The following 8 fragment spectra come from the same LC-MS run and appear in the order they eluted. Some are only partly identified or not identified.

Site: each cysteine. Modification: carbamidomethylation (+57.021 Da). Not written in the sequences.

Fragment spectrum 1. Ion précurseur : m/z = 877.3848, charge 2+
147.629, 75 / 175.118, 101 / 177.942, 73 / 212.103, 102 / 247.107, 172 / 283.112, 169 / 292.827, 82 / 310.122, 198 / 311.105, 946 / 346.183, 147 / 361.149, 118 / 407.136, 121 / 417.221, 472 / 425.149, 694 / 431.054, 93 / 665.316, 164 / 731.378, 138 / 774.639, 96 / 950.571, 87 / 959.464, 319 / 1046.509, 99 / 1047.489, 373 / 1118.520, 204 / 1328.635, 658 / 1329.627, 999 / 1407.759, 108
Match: M[Oxidation]YNPNASGGN[Deamidated]NTVAGNR (0.45)
Assigned peaks:
175.118  y1+
212.103  internal-NP
247.107  b2-CH4SO+
283.112  a2+
311.105  b2+
346.183  y3+
361.149  b3-CH4SO+
407.136  b3-H2O+
417.221  y4+
425.149  b3+
665.316  y14++
731.378  y7+
1047.489  y11+
1118.520  y12+
1329.627  y14+

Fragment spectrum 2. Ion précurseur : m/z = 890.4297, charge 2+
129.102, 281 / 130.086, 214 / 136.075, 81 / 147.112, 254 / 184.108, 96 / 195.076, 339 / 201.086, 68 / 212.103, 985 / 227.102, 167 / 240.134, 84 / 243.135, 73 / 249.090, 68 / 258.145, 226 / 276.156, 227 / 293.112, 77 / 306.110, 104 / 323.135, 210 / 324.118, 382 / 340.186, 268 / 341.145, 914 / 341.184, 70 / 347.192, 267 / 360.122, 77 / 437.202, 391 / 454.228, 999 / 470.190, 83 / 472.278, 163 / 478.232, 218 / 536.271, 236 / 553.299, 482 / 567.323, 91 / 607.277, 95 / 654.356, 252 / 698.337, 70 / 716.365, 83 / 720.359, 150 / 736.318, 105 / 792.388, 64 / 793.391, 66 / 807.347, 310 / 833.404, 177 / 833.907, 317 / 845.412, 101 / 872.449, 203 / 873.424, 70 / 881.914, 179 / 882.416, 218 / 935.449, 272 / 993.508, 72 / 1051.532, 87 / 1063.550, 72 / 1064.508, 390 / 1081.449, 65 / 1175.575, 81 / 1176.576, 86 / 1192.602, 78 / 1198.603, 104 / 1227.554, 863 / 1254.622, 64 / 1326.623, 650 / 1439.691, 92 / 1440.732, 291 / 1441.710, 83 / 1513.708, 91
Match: NPQ[Deamidated]LVYEKAEEMAEK (0.99)
Calculated mass: 1778.8397 Da
Precursor error: +2.9 ppm
Matched intensity: 77%
Assigned peaks:
129.102  y1-H2O+
130.086  y1-NH3+
136.075  imm Y
147.112  y1+
184.108  a2+
195.076  b2-NH3+
201.086  internal-AE
212.103  b2+
227.102  internal-PQ[Deamidated]
243.135  internal-Q[Deamidated]L
258.145  y2-H2O+
276.156  y2+
293.112  internal-YE
323.135  b3-H2O+
324.118  b3-NH3+
340.186  internal-PQ[Deamidated]L
341.145  b3+
347.192  y3+
437.202  b4-NH3+
454.228  b4+
478.232  y4+
536.271  b5-NH3+
553.299  b5+
607.277  y5+
716.365  b6+
720.359  y12++
736.318  y6+
807.347  y7+
833.404  y14++
833.907  y14++ isotope
881.914  parent-NH3++
882.416  parent-NH3++ isotope
935.449  y8+
1227.554  y10+
1326.623  y11+

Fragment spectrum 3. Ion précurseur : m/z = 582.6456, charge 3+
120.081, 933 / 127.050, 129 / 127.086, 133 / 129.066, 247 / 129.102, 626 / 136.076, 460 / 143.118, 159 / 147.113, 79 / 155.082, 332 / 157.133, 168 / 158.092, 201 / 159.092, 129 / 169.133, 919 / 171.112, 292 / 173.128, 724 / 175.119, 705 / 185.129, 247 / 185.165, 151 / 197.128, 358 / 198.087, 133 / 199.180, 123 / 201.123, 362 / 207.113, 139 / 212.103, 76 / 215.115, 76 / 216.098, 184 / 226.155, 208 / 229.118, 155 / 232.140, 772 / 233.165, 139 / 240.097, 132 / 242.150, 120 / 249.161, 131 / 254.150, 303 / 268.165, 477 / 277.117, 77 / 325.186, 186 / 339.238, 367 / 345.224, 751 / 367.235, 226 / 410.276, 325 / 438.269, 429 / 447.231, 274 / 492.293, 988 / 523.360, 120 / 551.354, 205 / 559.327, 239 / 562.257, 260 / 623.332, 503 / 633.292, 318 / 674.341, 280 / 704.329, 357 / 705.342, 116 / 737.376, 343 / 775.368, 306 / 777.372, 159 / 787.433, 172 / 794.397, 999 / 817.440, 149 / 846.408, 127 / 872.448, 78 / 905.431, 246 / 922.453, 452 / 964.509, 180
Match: LGPVALGSQQGNMFLGR isolated at M+1 (0.99)
Calculated mass: 1743.9090 Da
Matched intensity: 65%
Assigned peaks:
120.081  imm F
127.086  internal-GP-CO
143.118  a2+
155.082  internal-GP
157.133  internal-AL-CO
158.092  y1-NH3+
169.133  internal-PV-CO
171.112  b2+
175.119  y1+
185.129  internal-AL
197.128  internal-PV
198.087  internal-SQ-H2O
215.115  y2-NH3+
216.098  internal-SQ
232.140  y2+
242.150  internal-ALG
254.150  internal-GPV
268.165  b3+
325.186  internal-GPVA
339.238  a4+
345.224  y3+
367.235  b4+
410.276  a5+
438.269  b5+
492.293  y4+
523.360  a6+
551.354  b6+
623.332  y5+
737.376  y6+
777.372  y7-NH3+
794.397  y7+
905.431  y8-NH3+
922.453  y8+

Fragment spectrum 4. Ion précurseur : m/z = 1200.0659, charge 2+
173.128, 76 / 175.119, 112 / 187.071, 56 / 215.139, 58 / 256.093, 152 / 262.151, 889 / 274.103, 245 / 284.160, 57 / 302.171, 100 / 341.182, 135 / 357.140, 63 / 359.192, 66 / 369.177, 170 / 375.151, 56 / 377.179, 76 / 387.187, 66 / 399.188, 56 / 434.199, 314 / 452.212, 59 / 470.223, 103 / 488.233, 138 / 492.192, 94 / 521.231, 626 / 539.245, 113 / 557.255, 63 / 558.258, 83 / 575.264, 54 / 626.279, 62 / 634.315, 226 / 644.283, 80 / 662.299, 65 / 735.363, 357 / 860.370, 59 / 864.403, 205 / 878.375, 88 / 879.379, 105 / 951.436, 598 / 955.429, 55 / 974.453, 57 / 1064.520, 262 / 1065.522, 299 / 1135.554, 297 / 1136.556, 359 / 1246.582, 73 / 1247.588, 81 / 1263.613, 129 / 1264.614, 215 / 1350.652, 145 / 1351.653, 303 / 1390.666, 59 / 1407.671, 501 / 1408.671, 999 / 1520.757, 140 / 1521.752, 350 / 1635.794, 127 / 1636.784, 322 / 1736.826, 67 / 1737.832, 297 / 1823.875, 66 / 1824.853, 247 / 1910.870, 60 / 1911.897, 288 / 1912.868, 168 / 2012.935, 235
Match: ADSITSSTDLGSQALSETLSGDSR isolated at M+1 (0.99)
Calculated mass: 2397.1143 Da
Matched intensity: 84%
Assigned peaks:
175.119  y1+
187.071  b2+
215.139  internal-IT
256.093  b3-H2O+
262.151  y2+
274.103  b3+
284.160  internal-SIT-H2O
302.171  internal-SIT
359.192  a4+
369.177  b4-H2O+
377.179  y3+
387.187  b4+
434.199  y4+
470.223  b5-H2O+
488.233  b5+
521.231  y5+
557.255  b6-H2O+
558.258  b6-H2O+ isotope
575.264  b6+
634.315  y6+
644.283  b7-H2O+
662.299  b7+
735.363  y7+
860.370  b9-H2O+
864.403  y8+
878.375  b9+
879.379  b9+ isotope
951.436  y9+
1064.520  y10+
1065.522  y10+ isotope
1135.554  y11+
1136.556  y11+ isotope
1246.582  y12-NH3+
1247.588  y12-NH3+ isotope
1263.613  y12+
1264.614  y12+ isotope
1350.652  y13+
1351.653  y13+ isotope
1407.671  y14+
1408.671  y14+ isotope
1520.757  y15+
1521.752  y15+ isotope
1635.794  y16+
1636.784  y16+ isotope
1736.826  y17+
1737.832  y17+ isotope
1823.875  y18+

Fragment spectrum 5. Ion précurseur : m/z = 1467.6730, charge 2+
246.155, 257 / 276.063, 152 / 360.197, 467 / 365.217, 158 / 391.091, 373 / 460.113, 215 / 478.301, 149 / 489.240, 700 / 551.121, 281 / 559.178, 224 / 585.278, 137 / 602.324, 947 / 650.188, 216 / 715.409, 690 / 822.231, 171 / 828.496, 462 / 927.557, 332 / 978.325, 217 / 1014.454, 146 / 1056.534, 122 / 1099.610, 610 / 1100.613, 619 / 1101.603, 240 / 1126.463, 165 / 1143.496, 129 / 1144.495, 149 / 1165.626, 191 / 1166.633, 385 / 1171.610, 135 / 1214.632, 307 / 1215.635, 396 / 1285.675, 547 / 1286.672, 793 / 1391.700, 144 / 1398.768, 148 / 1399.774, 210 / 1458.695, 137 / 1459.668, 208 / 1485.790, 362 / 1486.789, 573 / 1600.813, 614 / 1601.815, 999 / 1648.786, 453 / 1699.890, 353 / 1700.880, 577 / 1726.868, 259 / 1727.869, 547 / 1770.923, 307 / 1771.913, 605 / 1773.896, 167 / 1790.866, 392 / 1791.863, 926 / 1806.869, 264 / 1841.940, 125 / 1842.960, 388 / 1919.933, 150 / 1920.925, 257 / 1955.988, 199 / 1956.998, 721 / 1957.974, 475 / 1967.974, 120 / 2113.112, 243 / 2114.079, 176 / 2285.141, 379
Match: IAVEGDENWEPM[Oxidation]TEFLEGSSAFLFAK isolated at M+1 (0.55) or IAVEGDEN[Deamidated]WEPM[Oxidation]TEFLEGSSAFLFAK (0.05)
Either deamidation, or the instrument picked a heavier isotope.
Assigned peaks (top candidate):
365.217  y3+
478.301  y4+
585.278  b6+
1014.454  b9+
1056.534  y10+
1126.463  b10-NH3+
1143.496  b10+
1144.495  b10+ isotope
1726.868  y16-CH4SO+
1727.869  y16-CH4SO+ isotope
1790.866  y16+
1791.863  y16+ isotope
1919.933  y17+
1920.925  y17+ isotope

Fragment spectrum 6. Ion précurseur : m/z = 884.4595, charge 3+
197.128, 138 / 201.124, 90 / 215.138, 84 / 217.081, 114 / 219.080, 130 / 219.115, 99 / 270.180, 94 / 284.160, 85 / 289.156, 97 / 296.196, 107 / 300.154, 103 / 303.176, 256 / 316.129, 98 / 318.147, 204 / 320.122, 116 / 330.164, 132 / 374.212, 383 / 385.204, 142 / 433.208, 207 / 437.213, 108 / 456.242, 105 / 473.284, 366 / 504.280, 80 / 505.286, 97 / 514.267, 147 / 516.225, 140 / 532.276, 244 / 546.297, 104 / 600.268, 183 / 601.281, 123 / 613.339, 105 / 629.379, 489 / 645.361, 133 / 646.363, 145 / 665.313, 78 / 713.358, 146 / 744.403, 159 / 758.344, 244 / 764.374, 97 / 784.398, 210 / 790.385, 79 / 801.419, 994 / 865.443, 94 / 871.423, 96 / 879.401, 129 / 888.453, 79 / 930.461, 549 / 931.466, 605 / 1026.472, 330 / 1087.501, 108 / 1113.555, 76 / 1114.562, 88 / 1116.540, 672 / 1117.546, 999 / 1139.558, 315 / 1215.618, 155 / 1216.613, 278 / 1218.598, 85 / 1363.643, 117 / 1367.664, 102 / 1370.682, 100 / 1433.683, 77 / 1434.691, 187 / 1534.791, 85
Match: GLVDFITSSPVVAM[Oxidation]VWEGDGVVAGAR isolated at M+3 (0.99)
Calculated mass: 2647.3316 Da
Matched intensity: 67%
Assigned peaks:
197.128  internal-PV
215.138  internal-IT
219.080  internal-AM[Oxidation]
270.180  b3+
284.160  internal-SPV
296.196  internal-PVV
303.176  y3+
316.129  internal-WE
318.147  internal-VAM[Oxidation]
374.212  y4+
385.204  b4+
473.284  y5+
504.280  a5+
505.286  a5+ isotope
514.267  b5-H2O+
532.276  b5+
613.339  internal-PVVAM[Oxidation]V
629.379  y7+
645.361  b6+
646.363  b6+ isotope
744.403  y8+
784.398  y9-NH3+
801.419  y9+
930.461  y10+
931.466  y10+ isotope
1116.540  y11+
1117.546  y11+ isotope
1215.618  y12+
1216.613  y12+ isotope
1433.683  y14+
1434.691  y14+ isotope

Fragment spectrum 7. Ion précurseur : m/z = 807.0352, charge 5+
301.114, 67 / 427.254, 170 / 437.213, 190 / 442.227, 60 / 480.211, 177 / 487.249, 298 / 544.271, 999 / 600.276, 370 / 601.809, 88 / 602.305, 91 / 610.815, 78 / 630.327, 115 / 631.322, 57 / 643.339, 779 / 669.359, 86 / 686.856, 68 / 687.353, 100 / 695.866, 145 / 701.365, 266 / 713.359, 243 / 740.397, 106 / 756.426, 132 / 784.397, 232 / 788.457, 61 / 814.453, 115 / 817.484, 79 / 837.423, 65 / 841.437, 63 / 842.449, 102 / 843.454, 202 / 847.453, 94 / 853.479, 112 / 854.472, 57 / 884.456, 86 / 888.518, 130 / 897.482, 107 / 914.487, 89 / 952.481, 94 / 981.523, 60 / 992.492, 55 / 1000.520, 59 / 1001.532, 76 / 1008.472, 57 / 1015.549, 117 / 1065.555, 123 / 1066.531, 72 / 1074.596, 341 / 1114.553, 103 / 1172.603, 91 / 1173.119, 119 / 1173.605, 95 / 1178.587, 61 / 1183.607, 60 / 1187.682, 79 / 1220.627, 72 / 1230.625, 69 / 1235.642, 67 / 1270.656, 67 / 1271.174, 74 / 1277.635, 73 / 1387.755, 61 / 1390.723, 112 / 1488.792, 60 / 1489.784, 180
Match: VLN[Deamidated]GLKETYNSLGVPVGSTVQAIQAMKDVTASLVGPDAGK isolated at M+2 (0.85) or VLNGLKETYN[Deamidated]SLGVPVGSTVQAIQAMKDVTASLVGPDAGK isolated at M+2 (0.05)
Calculated mass: 4028.1140 Da
Matched intensity: 49%
Assigned peaks (top candidate):
442.227  internal-PVGST
487.249  y5+
544.271  y6+
601.809  b11-H2O++
602.305  b11-NH3++
610.815  b11++
643.339  y7+
686.856  b13-H2O++
687.353  b13-NH3++
695.866  b13++
756.426  y8+
843.454  y9+
847.453  y26+++
897.482  y10-NH3+
914.487  y10+
1000.520  y20++
1001.532  b9-H2O+
1015.549  y11+
1172.603  y24++
1220.627  b11+
1235.642  b24++
1270.656  y26++
1271.174  b25++
1390.723  b13+
1488.792  y15+
1489.784  b14+

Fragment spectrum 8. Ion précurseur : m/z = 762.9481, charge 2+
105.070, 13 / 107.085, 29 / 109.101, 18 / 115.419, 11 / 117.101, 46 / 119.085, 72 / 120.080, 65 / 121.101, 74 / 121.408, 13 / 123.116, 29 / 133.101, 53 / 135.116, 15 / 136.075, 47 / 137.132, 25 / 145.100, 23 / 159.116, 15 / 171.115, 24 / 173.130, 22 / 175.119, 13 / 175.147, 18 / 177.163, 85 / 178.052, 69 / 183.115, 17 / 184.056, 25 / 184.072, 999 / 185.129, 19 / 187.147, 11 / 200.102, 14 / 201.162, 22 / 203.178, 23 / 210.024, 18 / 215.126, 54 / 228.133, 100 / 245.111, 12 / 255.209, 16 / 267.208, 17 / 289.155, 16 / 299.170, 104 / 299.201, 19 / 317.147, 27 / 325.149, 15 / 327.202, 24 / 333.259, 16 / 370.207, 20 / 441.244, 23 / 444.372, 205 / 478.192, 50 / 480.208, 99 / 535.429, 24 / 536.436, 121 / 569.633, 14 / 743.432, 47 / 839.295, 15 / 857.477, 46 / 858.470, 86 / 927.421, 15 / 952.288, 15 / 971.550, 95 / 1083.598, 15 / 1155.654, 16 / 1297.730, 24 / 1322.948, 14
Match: VQAAALIN[Deamidated]GQAAAVVK (0.70)
Assigned peaks:
228.133  b2+
299.170  b3+
370.207  b4+
441.244  b5+
743.432  y8+
858.470  y9+
971.550  y10+
1155.654  y12+
1297.730  y14+

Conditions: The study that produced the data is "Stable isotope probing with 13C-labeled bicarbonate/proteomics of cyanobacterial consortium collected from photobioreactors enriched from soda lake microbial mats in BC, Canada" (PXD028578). Cell pellets lysed in SDT buffer with bead beating and heating; FASP tryptic digestion; nanoLC on 50 cm PepMap C18 column, 260 min gradient, Q Exactive Plus Orbitrap; 13C/12C of peptides by Calis-p. The sample: organism: cyanobacterial consortium (Candidatus Phormidium alkaliphilum with heterotrophic bacteria); material: cell pellet; treatment: 13C-bicarbonate (2% 13C); setting: stirred photobioreactor, 16:8 h light:dark. enzyme=trypsin. Spectra were acquired by HCD fragmentation.